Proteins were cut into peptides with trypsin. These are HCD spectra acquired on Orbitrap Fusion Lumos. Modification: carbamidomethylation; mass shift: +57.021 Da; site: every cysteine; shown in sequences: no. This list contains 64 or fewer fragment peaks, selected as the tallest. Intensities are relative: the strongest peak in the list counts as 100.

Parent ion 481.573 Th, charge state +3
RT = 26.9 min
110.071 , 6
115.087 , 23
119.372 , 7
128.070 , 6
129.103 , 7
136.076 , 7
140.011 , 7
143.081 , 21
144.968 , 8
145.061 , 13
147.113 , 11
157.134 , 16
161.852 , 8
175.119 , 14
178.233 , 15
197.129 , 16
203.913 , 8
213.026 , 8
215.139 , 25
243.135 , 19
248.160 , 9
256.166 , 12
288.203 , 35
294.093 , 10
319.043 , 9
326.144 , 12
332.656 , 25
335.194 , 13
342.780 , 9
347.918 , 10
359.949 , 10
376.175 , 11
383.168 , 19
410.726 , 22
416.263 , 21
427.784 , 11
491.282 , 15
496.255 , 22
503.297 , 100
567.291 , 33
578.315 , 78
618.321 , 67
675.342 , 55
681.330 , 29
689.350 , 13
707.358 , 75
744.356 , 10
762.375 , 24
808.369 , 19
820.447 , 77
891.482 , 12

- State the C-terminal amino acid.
  Arginine, written R.

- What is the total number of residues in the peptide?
  14 residues long.

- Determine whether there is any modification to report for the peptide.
  Modifications to report: none.

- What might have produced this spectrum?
  #1 TSHGLANSGDSQLR (secure)

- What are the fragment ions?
  110.071	imm. H
145.061	internal-SG
175.119	y1
288.203	y2
326.144	b3
332.656	b7-NH3++
376.175	b8-NH3++
383.168	b4
416.263	y3
496.255	b5
503.297	y4
567.291	b6
618.321	y5
675.342	y6
681.330	b7
744.356	y7-H2O
762.375	y7
808.369	b9-NH3
Probable second peptide in the scan: AALESGVSTK (2+, m/z 481.76): b2 143.081, y1 147.113, y2 248.160, b3 256.166, y3 335.194, y5 491.282, y6 578.315, y7 707.358, y8 820.447, y9 891.482